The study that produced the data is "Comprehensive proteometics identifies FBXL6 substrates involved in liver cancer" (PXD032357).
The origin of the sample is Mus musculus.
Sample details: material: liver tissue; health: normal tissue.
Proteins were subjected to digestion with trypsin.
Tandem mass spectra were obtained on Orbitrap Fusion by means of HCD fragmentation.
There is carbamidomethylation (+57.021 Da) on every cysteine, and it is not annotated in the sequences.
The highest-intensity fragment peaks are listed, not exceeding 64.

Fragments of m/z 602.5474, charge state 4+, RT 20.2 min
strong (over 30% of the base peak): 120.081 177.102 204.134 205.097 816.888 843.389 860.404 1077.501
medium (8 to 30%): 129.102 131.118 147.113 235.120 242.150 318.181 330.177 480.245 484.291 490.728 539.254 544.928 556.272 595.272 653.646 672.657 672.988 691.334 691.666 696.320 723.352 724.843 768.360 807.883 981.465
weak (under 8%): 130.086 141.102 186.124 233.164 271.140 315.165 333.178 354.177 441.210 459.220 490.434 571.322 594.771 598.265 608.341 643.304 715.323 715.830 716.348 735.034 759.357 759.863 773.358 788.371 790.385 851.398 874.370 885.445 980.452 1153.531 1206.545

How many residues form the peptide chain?
A total of 19 residues.

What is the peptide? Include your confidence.
GFLQK(gg)SPSK(gg)EPHFTDFEGK
Assignment confidence: good, 90%
Runners-up: none in contention

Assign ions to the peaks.
  177.10 a2+
  816.89 y13++
  120.08 Imm-F
  1077.50 y9+
  204.13 y2+
  205.10 b2+
  860.40 y14++
  843.39 y7+
  539.25 y9++
  768.36 y12++
  480.25 y4+
  696.32 y6+
  242.15 internal LQ
  556.27 internal PSK(gg)E
  129.10 y1-H2O+
  981.47 y15++
  544.93 y13+++
  484.29 internal LQK(gg)
  330.18 internal K(gg)S
  724.84 y11++
  595.27 y5+
  147.11 y1+
  235.12 internal PH
  318.18 b3+
  807.88 y13-H2O++
  490.73 y8++
  980.45 y8+
  851.40 y14-H2O++
  441.21 internal SK(gg)E-H2O
  1206.55 y10+
  571.32 internal LQK(gg)S
  735.03 y17+++
  186.12 y2-H2O+
  333.18 y3+
  759.86 y12-H2O++ isotope
  759.36 y12-H2O++
  459.22 internal SK(gg)E
  790.39 internal PSK(gg)EPH
  315.17 y3-H2O+
  130.09 y1-NH3+
  598.27 internal PHFTD
  594.77 y10-H2O++